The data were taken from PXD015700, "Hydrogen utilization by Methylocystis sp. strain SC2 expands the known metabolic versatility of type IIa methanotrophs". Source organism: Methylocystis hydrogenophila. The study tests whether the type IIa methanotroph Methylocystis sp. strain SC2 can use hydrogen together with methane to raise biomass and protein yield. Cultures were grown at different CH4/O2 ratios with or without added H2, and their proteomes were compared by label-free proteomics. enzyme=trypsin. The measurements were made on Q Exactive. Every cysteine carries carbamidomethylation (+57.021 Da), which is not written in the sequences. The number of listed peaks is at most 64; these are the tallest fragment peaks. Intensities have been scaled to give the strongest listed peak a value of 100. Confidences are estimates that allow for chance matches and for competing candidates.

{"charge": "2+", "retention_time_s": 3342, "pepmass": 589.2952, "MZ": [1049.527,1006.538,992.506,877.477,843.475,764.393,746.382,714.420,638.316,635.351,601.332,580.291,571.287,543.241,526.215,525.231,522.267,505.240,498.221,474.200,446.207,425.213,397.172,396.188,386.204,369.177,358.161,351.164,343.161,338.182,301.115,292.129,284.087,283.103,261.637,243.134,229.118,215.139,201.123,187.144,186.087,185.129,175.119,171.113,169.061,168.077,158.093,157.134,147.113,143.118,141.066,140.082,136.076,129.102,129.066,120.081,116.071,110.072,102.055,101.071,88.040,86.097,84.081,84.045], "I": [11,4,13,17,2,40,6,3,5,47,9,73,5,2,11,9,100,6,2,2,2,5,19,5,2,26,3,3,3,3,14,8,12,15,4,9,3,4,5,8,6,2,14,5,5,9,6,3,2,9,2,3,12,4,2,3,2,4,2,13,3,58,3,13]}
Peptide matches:
* QGDLELPSYR 99%
Molecular formula: C51H80N14O18
Share of listed intensity explained: 82%
Cleavages seen: 9 of 9
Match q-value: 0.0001
Annotation:
y4: 522.267
parent-18(2+): 580.291
L/I immonium: 86.097
y5: 635.351
y6: 764.393
b4-17: 397.172
y7: 877.477
b3-18: 283.103
b3: 301.115
y1: 175.119
y8: 992.506
E-18 immonium: 84.045
a1: 101.071
b3-17: 284.087
Y immonium: 136.076
b5-17: 526.215
y9: 1049.527
b5-18: 525.231
b2-18: 168.077
LE internal: 243.134
y4-17: 505.240
y6-18: 746.382
b2: 186.087
a2: 158.093
b4-18: 396.188
b2-17: 169.061
y3: 425.213
b6-18: 638.316
DL-28 internal: 201.123
LE-28 internal: 215.139
D immonium: 88.040
DL internal: 229.118
DLE internal: 358.161
y2: 338.182
b5: 543.241
E immonium: 102.055